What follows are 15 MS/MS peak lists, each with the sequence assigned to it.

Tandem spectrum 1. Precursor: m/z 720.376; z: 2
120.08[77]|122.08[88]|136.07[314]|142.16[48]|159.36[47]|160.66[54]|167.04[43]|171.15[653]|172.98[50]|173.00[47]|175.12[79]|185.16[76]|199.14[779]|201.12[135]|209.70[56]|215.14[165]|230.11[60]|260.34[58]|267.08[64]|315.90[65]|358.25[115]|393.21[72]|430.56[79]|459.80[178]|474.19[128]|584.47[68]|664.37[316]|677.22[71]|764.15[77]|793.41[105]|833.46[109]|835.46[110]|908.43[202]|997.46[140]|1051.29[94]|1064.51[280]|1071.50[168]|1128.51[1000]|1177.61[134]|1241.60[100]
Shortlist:
  VVIGYDEGTIM(+15.99)VK - 0.99
Theoretical neutral mass: 1438.7378 Da
Precursor neutral mass: 1438.737 Da
Residues whose order the peaks leave open: G8-I10, M11-K13
Ions assigned: 136.07 (Imm-Y); 171.15 (a2); 199.14 (b2); 215.14 (int(TI)); 393.21 (y3); 664.37 (y6); 793.41 (y7); 908.43 (y8); 1064.51 (y10-CH4SO); 1071.50 (y9); 1128.51 (y10); 1177.61 (y11-CH4SO); 1241.60 (y11)

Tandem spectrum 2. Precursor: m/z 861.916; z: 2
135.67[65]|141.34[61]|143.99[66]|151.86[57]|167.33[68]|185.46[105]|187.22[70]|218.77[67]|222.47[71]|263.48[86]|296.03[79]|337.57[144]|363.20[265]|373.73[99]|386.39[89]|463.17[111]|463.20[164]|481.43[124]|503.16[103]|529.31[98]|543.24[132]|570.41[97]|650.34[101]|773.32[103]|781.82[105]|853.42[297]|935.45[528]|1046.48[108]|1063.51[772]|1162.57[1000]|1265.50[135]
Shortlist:
  TSTGDVVQNGNSTVSTR - 0.90
Theoretical neutral mass: 1721.8180 Da
Precursor neutral mass: 1721.817 Da
Residues whose order the peaks leave open: T1-V6, N9-N11, S12-V14, S15-R17
Ions assigned: 363.20 (y3); 543.24 (b6-H2O); 650.34 (y6); 935.45 (y9); 1046.48 (y10-NH3); 1063.51 (y10); 1162.57 (y11)

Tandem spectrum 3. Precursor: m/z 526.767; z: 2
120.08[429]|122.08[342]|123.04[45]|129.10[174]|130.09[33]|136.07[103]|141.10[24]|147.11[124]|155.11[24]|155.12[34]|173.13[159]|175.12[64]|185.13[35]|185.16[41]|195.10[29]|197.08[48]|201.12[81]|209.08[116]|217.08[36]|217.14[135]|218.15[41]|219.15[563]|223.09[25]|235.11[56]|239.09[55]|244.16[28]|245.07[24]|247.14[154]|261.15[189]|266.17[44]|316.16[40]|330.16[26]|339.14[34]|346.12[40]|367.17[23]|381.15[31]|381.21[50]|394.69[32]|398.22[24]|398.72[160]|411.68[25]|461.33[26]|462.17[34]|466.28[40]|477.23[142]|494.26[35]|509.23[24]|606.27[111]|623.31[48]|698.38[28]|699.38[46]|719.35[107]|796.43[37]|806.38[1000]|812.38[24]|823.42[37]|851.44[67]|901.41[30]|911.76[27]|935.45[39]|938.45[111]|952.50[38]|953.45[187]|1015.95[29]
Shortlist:
  VFSLESENK - 0.99
Theoretical neutral mass: 1051.5186 Da
Precursor neutral mass: 1051.519 Da
Residues whose order the peaks leave open: S6-E7
Ions assigned: 120.08 (Imm-F); 129.10 (y1-H2O); 130.09 (y1-NH3); 147.11 (y1); 173.13 (int(SL-CO)); 201.12 (int(SL)); 217.08 (int(ES)); 219.15 (a2); 235.11 (int(FS)); 247.14 (b2); 261.15 (y2); 316.16 (b3-H2O); 330.16 (int(SLE)); 346.12 (int(ESE)); 394.69 (y7-H2O++); 477.23 (y4); 606.27 (y5); 719.35 (y6); 806.38 (y7); 935.45 (y8-H2O); 953.45 (y8)

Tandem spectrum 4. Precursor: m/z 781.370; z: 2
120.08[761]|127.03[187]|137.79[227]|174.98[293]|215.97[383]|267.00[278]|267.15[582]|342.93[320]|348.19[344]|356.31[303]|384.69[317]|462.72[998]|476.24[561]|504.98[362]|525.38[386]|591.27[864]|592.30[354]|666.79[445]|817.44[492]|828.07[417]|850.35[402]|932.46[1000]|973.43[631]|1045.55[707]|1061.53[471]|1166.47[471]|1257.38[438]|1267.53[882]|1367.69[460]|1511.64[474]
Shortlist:
  ENDGTIDLIDGANSK - 0.90
Theoretical neutral mass: 1560.7267 Da
Precursor neutral mass: 1560.725 Da
Residues whose order the peaks leave open: E1-T5, G11-A12, N13-K15
Ions assigned: 348.19 (y3); 476.24 (y5); 591.27 (y6); 817.44 (y8); 932.46 (y9); 1045.55 (y10)

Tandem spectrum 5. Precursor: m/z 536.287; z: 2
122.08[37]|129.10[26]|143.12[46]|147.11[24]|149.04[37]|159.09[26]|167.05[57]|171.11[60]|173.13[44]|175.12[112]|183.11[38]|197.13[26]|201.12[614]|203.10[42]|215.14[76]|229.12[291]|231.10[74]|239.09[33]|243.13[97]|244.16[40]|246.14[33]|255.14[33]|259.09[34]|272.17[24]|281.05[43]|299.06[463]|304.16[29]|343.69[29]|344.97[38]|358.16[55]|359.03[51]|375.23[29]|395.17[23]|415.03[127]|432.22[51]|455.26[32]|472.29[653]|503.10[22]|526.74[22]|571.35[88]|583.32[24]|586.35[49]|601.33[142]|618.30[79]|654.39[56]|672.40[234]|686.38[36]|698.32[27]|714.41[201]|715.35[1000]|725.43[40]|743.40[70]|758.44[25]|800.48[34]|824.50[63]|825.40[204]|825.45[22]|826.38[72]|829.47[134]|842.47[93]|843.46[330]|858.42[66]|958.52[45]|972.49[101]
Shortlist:
  VEELEPSIR - 0.99
Theoretical neutral mass: 1070.5608 Da
Precursor neutral mass: 1070.559 Da
Residues whose order the peaks leave open: S7-I8
Ions assigned: 175.12 (y1); 201.12 (a2); 229.12 (b2); 358.16 (b3); 375.23 (y3); 455.26 (y4-NH3); 472.29 (y4); 583.32 (y5-H2O); 601.33 (y5); 714.41 (y6); 825.45 (y7-H2O); 972.49 (y8)

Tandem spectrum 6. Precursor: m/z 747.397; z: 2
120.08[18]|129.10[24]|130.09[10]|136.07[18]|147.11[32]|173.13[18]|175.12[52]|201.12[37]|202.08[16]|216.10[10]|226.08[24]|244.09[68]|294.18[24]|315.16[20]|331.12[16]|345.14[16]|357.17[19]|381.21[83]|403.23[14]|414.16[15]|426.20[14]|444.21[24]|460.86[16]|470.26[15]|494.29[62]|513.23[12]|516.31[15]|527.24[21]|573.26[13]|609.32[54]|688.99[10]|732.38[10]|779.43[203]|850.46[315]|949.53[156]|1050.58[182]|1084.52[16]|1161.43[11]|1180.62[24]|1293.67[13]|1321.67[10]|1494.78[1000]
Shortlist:
  ISNETVAGIDISFK - 0.99
Theoretical neutral mass: 1492.7773 Da
Precursor neutral mass: 1492.779 Da
Residues whose order the peaks leave open: I1-S2, G8-I9
Ions assigned: 120.08 (Imm-F); 129.10 (y1-H2O); 130.09 (y1-NH3); 147.11 (y1); 173.13 (a2); 201.12 (b2); 202.08 (int(SN)); 216.10 (int(NE-CO)); 226.08 (int(NE-H2O)); 244.09 (int(NE)); 294.18 (y2); 315.16 (b3); 331.12 (int(SNE)); 345.14 (int(NET)); 357.17 (int(AGID)); 381.21 (y3); 426.20 (b4-H2O); 444.21 (b4); 494.29 (y4); 527.24 (b5-H2O); 609.32 (y5); 779.43 (y7); 850.46 (y8); 949.53 (y9); 1050.58 (y10); 1293.67 (y12)

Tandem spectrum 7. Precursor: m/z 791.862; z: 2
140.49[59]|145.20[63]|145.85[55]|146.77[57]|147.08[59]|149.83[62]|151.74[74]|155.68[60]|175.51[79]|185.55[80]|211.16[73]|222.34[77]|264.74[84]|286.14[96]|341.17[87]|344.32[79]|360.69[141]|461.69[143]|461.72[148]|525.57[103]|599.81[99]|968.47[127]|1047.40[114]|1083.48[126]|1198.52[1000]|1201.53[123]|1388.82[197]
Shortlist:
  LDGVDDASEYLETR - 0.90
Theoretical neutral mass: 1581.7158 Da
Precursor neutral mass: 1581.709 Da
Residues whose order the peaks leave open: L1-G3, A7-R14
Ions assigned: 286.14 (b3); 968.47 (y8); 1083.48 (y9); 1198.52 (y10)

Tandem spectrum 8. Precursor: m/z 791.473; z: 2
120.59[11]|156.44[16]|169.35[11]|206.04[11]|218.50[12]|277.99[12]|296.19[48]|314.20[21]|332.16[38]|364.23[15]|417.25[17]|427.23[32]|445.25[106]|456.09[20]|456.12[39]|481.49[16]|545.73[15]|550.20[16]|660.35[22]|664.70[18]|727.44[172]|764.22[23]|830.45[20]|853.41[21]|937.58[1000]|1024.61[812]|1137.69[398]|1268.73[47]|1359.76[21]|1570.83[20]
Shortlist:
  LSLMLSPIPAVALTR - 0.90
Theoretical neutral mass: 1580.9324 Da
Precursor neutral mass: 1580.931 Da
Residues whose order the peaks leave open: L1-L3, P7-I8, P9-R15
Ions assigned: 296.19 (b3-H2O); 314.20 (b3); 332.16 (int(SLM)); 364.23 (y7++); 417.25 (a4); 427.23 (b4-H2O); 445.25 (b4); 727.44 (y7); 937.58 (y9); 1024.61 (y10); 1137.69 (y11); 1268.73 (y12)

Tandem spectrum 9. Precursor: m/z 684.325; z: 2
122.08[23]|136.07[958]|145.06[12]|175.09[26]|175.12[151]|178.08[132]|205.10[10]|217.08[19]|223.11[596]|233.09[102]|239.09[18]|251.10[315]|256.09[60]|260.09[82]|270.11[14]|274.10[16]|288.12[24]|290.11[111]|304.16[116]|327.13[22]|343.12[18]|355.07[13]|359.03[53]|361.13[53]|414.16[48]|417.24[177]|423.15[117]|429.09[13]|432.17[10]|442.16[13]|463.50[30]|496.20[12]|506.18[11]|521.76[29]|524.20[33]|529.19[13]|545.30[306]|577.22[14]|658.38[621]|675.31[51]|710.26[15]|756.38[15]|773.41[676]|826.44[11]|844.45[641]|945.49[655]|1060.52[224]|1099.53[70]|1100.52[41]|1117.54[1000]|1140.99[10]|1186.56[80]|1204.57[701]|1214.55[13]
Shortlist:
  YSGDTADLQLER - 0.99
Theoretical neutral mass: 1366.6365 Da
Precursor neutral mass: 1366.635 Da
Residues whose order the peaks leave open: none
Ions assigned: 136.07 (Imm-Y); 145.06 (int(SG)); 175.12 (y1); 217.08 (int(DT)); 223.11 (a2); 233.09 (b2-H2O); 251.10 (b2); 256.09 (int(GDT-H2O)); 260.09 (int(SGD)); 270.11 (int(DTA-H2O)); 274.10 (int(GDT)); 288.12 (int(DTA)); 290.11 (b3-H2O); 304.16 (y2); 361.13 (int(SGDT)); 417.24 (y3); 423.15 (b4); 496.20 (a5); 506.18 (b5-H2O); 521.76 (y9-H2O++); 524.20 (b5); 545.30 (y4); 577.22 (b6-H2O); 658.38 (y5); 675.31 (p-H2O++); 710.26 (b7); 756.38 (y6-NH3); 773.41 (y6); 826.44 (y7-H2O); 844.45 (y7); 945.49 (y8); 1060.52 (y9); 1099.53 (y10-H2O); 1100.52 (y10-NH3); 1117.54 (y10); 1186.56 (y11-H2O); 1204.57 (y11)

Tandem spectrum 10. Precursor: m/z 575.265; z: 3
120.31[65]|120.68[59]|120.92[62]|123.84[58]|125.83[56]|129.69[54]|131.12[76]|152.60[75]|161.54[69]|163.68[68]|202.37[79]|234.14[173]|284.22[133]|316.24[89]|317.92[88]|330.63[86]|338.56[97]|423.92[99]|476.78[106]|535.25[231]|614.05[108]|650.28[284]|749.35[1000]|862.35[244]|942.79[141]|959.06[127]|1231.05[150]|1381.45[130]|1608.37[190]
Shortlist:
  SPSWTTDSLVDWDSK - 0.90
Theoretical neutral mass: 1722.7737 Da
Protein's organism: Arabidopsis thaliana
Precursor neutral mass: 1722.773 Da
Residues whose order the peaks leave open: S1-S8, W12-D13, S14-K15
Ions assigned: 234.14 (y2); 535.25 (y4); 650.28 (y5); 749.35 (y6); 862.35 (b8)

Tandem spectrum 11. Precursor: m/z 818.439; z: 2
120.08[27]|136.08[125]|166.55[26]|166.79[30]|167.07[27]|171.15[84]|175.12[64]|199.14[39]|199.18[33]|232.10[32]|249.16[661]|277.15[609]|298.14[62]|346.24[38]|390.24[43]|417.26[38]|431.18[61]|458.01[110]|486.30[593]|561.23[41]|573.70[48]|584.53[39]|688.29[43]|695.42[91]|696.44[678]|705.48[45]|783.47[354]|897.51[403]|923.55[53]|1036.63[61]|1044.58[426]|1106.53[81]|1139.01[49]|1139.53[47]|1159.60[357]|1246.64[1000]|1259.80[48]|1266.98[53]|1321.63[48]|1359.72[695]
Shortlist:
  YLLSDFNSPLPLTR - 0.99
Theoretical neutral mass: 1634.8668 Da
Precursor neutral mass: 1634.863 Da
Residues whose order the peaks leave open: Y1-L2, P9-L10, P11-T13
Ions assigned: 120.08 (Imm-F); 136.08 (Imm-Y); 175.12 (y1); 249.16 (a2); 277.15 (b2); 390.24 (b3); 486.30 (y4); 696.44 (y6); 783.47 (y7); 897.51 (y8); 1044.58 (y9); 1159.60 (y10); 1246.64 (y11); 1359.72 (y12)

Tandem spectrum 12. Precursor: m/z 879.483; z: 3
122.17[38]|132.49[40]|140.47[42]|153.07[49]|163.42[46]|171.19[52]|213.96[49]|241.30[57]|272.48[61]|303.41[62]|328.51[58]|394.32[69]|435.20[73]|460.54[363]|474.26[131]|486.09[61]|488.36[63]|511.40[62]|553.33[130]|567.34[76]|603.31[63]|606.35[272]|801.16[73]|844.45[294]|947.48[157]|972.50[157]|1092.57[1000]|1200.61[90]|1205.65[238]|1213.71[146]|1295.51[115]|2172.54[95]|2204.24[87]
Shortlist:
  GPPLLQPPPPSLLEDLQIQEGEIR - 0.90
Theoretical neutral mass: 2635.4221 Da
Precursor neutral mass: 2635.427 Da
Residues whose order the peaks leave open: G1-Q6, P7-E14, D15-L16, I18-Q19, G21-R24
Ions assigned: 474.26 (y4); 603.31 (y5); 606.35 (b6); 844.45 (y7); 972.50 (y8); 1200.61 (y10)

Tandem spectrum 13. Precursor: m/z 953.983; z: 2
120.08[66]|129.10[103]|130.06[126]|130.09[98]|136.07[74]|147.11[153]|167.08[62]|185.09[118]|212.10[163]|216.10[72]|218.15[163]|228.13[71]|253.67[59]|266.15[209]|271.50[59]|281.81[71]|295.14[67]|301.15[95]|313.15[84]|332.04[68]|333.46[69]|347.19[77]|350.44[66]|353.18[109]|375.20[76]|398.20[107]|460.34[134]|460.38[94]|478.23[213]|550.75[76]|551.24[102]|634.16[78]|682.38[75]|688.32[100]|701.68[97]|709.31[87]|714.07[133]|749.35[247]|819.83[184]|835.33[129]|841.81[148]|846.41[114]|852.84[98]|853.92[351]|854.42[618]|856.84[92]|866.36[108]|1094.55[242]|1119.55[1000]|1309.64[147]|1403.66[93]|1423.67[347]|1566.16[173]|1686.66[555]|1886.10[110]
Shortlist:
  LSPSVNTNGPYSLVMEAK - 0.90
Theoretical neutral mass: 1905.9506 Da
Protein's organism: Arabidopsis thaliana
Precursor neutral mass: 1905.951 Da
Residues whose order the peaks leave open: L1-S2, P3-V5, T7-N8, G9-V14
Ions assigned: 129.10 (y1-H2O); 130.09 (y1-NH3); 136.07 (Imm-Y); 147.11 (y1); 218.15 (y2); 301.15 (int(SVN)); 347.19 (y3); 398.20 (int(PSVN)); 478.23 (y4); 853.92 (y16++); 1094.55 (y10); 1309.64 (y12); 1423.67 (y13)

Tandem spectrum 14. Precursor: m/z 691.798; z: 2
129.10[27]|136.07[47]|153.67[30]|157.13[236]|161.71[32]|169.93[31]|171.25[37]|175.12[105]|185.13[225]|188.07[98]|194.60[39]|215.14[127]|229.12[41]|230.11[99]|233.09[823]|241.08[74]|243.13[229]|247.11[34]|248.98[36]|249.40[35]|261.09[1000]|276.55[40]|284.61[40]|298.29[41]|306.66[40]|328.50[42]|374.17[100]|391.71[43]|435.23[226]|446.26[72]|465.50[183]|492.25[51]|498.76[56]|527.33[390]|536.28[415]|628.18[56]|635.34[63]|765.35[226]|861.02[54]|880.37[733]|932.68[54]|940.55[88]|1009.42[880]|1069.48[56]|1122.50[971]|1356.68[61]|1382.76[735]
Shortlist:
  MELEDNDTPYR - 0.99
Theoretical neutral mass: 1381.5820 Da
Precursor neutral mass: 1381.581 Da
Residues whose order the peaks leave open: M1-E2, N6-D7, P9-Y10
Ions assigned: 136.07 (Imm-Y); 175.12 (y1); 215.14 (int(EL-CO)); 233.09 (a2); 243.13 (int(EL)); 261.09 (b2); 374.17 (b3); 435.23 (y3); 536.28 (y4); 765.35 (y6); 880.37 (y7); 1009.42 (y8); 1122.50 (y9)

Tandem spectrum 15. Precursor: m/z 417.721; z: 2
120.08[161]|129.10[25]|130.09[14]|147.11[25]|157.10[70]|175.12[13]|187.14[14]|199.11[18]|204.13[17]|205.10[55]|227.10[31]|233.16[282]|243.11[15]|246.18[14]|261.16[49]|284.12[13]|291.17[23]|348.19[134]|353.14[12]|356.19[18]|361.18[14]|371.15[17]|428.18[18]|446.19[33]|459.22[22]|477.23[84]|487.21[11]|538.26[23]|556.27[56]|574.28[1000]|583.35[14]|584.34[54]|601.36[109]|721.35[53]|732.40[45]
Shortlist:
  IFPEGSGK - 0.99
Theoretical neutral mass: 833.4283 Da
Precursor neutral mass: 833.427 Da
Residues whose order the peaks leave open: none
Ions assigned: 120.08 (Imm-F); 129.10 (y1-H2O); 130.09 (y1-NH3); 147.11 (y1); 199.11 (int(PE-CO)); 204.13 (y2); 227.10 (int(PE)); 233.16 (a2); 261.16 (b2); 284.12 (int(PEG)); 291.17 (y3); 348.19 (y4); 361.18 (y7++); 371.15 (int(PEGS)); 428.18 (int(PEGSG)); 459.22 (y5-H2O); 477.23 (y5); 556.27 (y6-H2O); 574.28 (y6); 721.35 (y7)

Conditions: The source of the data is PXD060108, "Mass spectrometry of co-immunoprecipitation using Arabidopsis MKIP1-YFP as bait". The analysed material came from Arabidopsis thaliana. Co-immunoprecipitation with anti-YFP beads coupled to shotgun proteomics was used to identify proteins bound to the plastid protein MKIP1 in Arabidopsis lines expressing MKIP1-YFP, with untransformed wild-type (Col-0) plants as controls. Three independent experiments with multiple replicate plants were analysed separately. The peptides result from digestion with trypsin. The instrument used was Q Exactive. Note that fragments of known charge are reported as if singly charged.